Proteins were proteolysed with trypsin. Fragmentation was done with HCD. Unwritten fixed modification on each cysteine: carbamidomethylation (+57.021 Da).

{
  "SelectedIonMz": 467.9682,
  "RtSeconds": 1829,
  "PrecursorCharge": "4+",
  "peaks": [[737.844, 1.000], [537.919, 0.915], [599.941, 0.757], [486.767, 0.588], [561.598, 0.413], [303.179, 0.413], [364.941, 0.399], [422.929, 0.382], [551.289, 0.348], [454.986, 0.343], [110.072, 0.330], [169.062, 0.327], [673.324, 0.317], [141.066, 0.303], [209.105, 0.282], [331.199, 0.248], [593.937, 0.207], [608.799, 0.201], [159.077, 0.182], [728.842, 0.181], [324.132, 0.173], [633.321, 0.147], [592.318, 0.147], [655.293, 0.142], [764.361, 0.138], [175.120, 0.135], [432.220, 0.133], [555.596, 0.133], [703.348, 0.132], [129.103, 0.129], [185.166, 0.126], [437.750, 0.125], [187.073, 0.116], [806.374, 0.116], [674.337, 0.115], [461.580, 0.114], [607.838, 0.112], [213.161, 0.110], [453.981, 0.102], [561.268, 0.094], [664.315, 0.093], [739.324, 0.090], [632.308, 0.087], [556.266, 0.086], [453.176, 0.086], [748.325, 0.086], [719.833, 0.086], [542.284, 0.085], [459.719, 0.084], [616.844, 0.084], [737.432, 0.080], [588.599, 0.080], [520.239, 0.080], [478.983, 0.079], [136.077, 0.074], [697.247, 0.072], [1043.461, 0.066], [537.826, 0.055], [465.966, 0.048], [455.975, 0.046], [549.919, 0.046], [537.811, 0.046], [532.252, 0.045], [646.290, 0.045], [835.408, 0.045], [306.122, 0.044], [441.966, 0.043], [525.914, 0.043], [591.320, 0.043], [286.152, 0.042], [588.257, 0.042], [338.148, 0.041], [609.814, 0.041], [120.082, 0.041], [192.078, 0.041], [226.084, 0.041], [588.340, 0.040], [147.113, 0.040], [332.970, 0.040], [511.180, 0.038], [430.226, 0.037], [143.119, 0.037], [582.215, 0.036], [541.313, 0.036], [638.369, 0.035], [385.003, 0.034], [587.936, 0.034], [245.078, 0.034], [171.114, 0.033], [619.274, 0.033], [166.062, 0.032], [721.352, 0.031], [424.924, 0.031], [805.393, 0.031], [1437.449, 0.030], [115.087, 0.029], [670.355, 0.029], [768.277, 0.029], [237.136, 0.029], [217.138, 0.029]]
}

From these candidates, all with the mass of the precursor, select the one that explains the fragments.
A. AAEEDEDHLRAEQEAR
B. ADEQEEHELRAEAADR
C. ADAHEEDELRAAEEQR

Best fit: C
Series b and y, matched ions: 7 for A, 8 for B and 19 for C.

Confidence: confident
Explained peaks: 110.07 = immonium H, 159.08 = a2+, 169.06 = b2-H2O+, 175.12 = y1+, 187.07 = b2+, 209.11 = int AH, 245.08 = int ED, 286.15 = y2-NH3+, 303.18 = y2+, 324.13 = int DAH, 338.15 = int AHE, 430.23 = y7++, 432.22 = y3+, 453.18 = int DAHE, 486.77 = y8++, 511.18 = int HEED, 537.92 = y13+++, 542.28 = y9-H2O++, 551.29 = y9++, 561.27 = y4+, 561.60 = y14+++, 599.94 = y15+++, 608.80 = y10++, 619.27 = b11++, 632.31 = y5+, 646.29 = b12-NH3++, 664.32 = y11-H2O++, 673.32 = y11++, 703.35 = y6+, 728.84 = y12-H2O++, 737.84 = y12++, 768.28 = b7+, 806.37 = y13++